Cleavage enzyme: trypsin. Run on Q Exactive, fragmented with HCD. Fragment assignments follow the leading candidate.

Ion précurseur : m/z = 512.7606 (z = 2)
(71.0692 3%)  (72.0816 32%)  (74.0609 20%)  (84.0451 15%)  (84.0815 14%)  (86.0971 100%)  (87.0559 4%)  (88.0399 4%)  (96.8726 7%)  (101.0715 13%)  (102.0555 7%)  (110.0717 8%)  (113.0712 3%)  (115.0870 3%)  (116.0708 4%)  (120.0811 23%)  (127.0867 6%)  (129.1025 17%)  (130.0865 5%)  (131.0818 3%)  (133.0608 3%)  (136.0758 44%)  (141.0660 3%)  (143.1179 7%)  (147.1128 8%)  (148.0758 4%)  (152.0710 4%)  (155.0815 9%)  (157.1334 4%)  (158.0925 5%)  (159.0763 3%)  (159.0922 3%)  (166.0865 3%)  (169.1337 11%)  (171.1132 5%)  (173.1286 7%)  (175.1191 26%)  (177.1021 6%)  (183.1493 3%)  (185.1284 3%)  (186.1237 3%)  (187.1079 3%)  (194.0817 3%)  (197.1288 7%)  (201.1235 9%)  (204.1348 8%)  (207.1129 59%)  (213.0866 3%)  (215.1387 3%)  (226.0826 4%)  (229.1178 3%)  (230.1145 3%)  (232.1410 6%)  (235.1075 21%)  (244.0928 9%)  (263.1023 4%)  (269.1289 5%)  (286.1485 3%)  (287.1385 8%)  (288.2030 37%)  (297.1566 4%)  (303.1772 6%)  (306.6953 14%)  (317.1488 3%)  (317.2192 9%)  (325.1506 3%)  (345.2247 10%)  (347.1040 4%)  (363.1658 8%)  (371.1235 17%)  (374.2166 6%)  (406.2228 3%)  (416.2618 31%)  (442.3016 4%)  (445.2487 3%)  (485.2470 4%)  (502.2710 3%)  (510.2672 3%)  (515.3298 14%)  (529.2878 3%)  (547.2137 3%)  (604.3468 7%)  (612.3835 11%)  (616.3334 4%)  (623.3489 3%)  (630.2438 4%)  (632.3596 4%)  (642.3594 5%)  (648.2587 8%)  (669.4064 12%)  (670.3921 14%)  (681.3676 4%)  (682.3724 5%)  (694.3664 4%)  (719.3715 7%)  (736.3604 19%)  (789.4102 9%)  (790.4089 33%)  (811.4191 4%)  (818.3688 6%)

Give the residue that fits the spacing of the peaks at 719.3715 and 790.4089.
A gap of 71.0374 fits alanine (A), residue mass 71.0371.

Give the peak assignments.
86.0971 (L/I immonium); 207.1129 (a2); 136.0758 (Y immonium); 790.4089 (y7); 235.1075 (b2); 74.0609 (T immonium); 129.1025 (y1-H2O); 84.0815 (K-NH3 immonium); 317.2192 (y3); 147.1128 (y1); 604.3468 (y5); 719.3715 (y6); 130.0865 (y1-NH3); 88.0399 (D immonium); 159.0922 (W immonium)

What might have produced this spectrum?
1. AYADTWGLK	high
2. AYADTWLGK	very low
Two adjacent residues could be the other way round.

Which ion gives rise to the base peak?
Identity of m/z 86.0971: L/I immonium - the immonium ion of leucine or isoleucine.

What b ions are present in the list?
b2.

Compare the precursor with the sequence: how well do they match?
The theoretical m/z is 512.7585, which gives an error of +4.0 ppm.

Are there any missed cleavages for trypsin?
No site was missed.